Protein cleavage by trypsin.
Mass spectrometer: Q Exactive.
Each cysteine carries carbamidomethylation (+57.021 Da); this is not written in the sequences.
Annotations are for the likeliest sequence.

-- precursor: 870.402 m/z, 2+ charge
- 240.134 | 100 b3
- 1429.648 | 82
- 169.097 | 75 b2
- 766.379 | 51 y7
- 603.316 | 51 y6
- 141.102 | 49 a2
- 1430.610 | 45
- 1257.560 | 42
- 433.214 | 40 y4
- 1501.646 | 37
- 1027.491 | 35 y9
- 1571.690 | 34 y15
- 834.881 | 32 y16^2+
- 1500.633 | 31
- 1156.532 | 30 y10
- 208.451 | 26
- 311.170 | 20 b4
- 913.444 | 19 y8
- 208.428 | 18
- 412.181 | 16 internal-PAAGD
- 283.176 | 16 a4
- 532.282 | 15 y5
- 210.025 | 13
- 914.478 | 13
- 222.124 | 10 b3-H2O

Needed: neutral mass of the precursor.
1738.789 Da; that is (m/z − 1.00728) times 2.

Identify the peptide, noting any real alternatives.
APAAGDTENFYAVNGSR
Confidence: very high

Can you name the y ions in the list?
y4, y5, y6, y7, y8, y9, y10, y15 and y16.